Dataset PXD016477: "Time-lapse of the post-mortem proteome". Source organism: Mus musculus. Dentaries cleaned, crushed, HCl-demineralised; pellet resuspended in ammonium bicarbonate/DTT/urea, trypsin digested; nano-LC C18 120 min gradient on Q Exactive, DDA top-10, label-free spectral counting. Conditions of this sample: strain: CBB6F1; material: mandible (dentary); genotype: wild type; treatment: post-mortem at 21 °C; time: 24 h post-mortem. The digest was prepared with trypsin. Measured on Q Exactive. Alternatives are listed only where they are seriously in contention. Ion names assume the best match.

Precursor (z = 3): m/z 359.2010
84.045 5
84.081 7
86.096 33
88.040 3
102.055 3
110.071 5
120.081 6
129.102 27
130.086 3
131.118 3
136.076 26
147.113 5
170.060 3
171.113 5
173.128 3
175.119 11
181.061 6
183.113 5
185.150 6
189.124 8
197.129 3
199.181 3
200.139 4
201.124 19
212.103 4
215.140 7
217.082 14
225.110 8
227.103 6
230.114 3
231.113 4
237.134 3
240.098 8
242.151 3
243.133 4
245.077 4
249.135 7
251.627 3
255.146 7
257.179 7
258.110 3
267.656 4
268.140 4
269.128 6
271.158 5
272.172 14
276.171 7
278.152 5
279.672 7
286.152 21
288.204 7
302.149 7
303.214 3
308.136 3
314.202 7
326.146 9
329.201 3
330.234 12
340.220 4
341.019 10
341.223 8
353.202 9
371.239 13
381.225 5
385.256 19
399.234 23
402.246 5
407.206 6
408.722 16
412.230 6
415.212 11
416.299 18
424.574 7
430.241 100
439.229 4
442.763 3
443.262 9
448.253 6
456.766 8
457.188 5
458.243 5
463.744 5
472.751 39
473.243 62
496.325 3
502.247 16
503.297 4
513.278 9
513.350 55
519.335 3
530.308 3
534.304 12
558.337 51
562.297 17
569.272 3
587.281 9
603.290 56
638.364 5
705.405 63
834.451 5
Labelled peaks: 175.119: y1 +R, 272.172: y2 +P, 430.241: y4 +AS, 558.337: y5 +K, 279.672: y5++, 705.405: y6 +F, 353.202: y6++, 834.451: y7 +E, 242.151: b2 +LQ, 255.146: y2-NH3, 412.230: y4-H2O, 271.158: y5-NH3++, 408.722: y7-H2O++, 472.751: y8-H2O++, 473.243: y8-NH3++, 84.045: Imm-E-H2O, 84.081: Imm-K-NH3, 86.096: Imm-L/I, 102.055: Imm-E, 120.081: Imm-F
Best candidate: LQEFKASPR
Conf.: very strong
Also possible: -
Modified residues: none | Calculated monoisotopic mass: 1074.5822 Da | Matched intensity: 40% | Cleavages seen: 6 of 8 | Measured neutral mass: 1074.581 Da | Specificity: one end was not made by the enzyme